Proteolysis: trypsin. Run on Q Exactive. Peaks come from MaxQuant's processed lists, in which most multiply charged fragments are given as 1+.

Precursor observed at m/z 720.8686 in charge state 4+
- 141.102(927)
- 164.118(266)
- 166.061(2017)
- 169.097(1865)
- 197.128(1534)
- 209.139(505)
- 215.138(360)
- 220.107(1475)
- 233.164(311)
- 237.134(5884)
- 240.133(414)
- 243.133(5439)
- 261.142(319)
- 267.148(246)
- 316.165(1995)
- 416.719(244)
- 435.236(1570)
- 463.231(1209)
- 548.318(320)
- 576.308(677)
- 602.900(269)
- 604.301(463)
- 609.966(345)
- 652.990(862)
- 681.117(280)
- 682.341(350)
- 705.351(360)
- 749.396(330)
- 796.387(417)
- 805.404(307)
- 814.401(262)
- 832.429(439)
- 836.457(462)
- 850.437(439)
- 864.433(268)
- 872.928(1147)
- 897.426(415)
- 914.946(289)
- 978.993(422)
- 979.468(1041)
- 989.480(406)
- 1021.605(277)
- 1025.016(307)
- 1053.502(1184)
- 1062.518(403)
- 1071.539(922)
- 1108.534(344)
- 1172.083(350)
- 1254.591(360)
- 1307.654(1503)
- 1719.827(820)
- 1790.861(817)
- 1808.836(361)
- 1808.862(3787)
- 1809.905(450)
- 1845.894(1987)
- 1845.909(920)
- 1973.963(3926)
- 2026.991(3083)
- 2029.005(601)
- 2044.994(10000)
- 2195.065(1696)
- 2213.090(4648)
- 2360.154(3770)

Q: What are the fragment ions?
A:
y2 +EL	261.142
y7	836.457
b2 +VH	237.134
b4 +PT	435.236
b5 +L	548.318
b8 +GSG	749.396
b9 +T	850.437
b13	1307.654
b17++	872.928
b18 +T	1845.909
b19 +Q	1973.963
b20 +A	2044.994
b20+++	682.341
b21++ +P	1071.539
b22 +A	2213.090
b23 +F	2360.154
y2-H2O	243.133
b9-H2O	832.429
b9-H2O++	416.719
b17-NH3++	864.433
b18-NH3++	914.946
b19-NH3++	978.993
b20-H2O	2026.991
b21-H2O++	1062.518
b22-H2O	2195.065
b23-NH3++	1172.083
a2	209.139
int(AP-CO)	141.102
int(AP)	169.097
int(TL-H2O)	197.128
int(TL)	215.138
int(APA)	240.133
int(PAF)	316.165
int(PAFF)	463.231

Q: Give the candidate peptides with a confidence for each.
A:
- VHPTLGSGTAETRPPENTQAPAFFLEL, probability 0.99

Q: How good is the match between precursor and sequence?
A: Against the calculated m/z of 720.8686, the error is 0.0 ppm.

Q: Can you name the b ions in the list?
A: b2, b4, b5, b8, b9, b13, b17, b18, b19, b20, b21, b22 and b23.

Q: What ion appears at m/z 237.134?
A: Ion b2 is the peak at m/z 237.134: the first 2 residues (VH), charge 1+.

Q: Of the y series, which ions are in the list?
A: y2 and y7.